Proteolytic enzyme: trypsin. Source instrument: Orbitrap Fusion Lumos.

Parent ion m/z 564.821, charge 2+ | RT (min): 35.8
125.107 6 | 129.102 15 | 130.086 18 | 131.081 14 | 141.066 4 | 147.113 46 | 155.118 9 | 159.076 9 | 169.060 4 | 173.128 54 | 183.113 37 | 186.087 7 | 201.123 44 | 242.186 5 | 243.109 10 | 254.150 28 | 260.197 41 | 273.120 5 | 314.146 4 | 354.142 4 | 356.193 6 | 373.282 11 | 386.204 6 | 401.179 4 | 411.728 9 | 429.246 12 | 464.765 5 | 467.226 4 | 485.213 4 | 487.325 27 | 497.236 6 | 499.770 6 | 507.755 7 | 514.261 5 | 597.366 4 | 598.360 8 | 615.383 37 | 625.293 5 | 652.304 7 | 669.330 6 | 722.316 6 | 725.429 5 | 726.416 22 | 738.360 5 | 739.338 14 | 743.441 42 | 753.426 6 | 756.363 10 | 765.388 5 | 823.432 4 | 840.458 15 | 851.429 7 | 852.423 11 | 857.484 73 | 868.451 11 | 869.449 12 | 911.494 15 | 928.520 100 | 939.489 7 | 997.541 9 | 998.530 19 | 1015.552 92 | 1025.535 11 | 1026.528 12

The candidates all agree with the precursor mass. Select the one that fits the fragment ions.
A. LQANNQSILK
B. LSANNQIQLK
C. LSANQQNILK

Answer: C
How many b and y ions does each candidate match? 7 for A, 11 for B and 16 for C.

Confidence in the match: 99%
Ions assigned: 147.113 [y1], 260.197 [y2], 373.282 [y3], 487.325 [y4], 615.383 [y5], 743.441 [y6], 857.484 [y7], 429.246 [y7²⁺], 928.520 [y8], 464.765 [y8²⁺], 1015.552 [y9], 201.123 [b2], 386.204 [b4], 514.261 [b5], 756.363 [b7], 869.449 [b8], 129.102 [y1-H2O], 130.086 [y1-NH3], 242.186 [y2-H2O], 598.360 [y5-NH3], 726.416 [y6-NH3], 840.458 [y7-NH3], 911.494 [y8-NH3], 997.541 [y9-H2O], 998.530 [y9-NH3], 499.770 [y9-NH3²⁺], 183.113 [b2-H2O], 254.150 [b3-H2O], 497.236 [b5-NH3], 625.293 [b6-NH3], 738.360 [b7-H2O], 739.338 [b7-NH3], 851.429 [b8-H2O], 852.423 [b8-NH3], 173.128 [a2], 131.081 [internal SA-CO], 141.066 [internal SA-H2O], 159.076 [internal SA], 186.087 [internal AN], 243.109 [internal NQ], 273.120 [internal SAN], 314.146 [internal ANQ], 356.193 [internal QNI], 401.179 [internal SANQ], 485.213 [internal NQQN]